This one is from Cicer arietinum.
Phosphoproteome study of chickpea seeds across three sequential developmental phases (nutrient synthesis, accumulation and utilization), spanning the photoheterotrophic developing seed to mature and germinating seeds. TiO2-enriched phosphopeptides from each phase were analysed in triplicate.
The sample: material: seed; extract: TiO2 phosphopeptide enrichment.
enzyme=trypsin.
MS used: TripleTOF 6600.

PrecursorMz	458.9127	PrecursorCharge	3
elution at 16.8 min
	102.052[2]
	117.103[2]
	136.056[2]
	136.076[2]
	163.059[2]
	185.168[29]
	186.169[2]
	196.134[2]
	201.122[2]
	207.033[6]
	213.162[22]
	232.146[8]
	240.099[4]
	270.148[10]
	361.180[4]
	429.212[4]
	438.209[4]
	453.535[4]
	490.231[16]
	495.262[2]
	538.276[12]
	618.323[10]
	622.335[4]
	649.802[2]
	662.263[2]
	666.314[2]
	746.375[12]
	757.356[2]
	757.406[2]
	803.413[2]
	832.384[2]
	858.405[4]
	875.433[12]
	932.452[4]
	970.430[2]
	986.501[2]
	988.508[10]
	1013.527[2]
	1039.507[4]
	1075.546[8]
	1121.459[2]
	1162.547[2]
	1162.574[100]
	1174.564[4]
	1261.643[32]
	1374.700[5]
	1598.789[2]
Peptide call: IVSSIEQKEEGR - very strong, 99%
Modifications: none
Precursor error: +0.9 ppm
Intensity explained: 76%
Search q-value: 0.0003
Protein match: 14-3-3-like protein B (LOC101504384, A0A1S2Y9S0)
Position in protein: 72-83
Protein's organism: Cicer arietinum
Assigned peaks: 185.168 (a2); 201.122 (int(SI)); 213.162 (b2); 361.180 (y3); 429.212 (y7-H2O++); 438.209 (y7++); 490.231 (y4); 538.276 (y9++); 618.323 (y5); 746.375 (y6); 757.406 (b7); 858.405 (y7-NH3); 875.433 (y7); 988.508 (y8); 1075.546 (y9); 1162.574 (y10); 1261.643 (y11)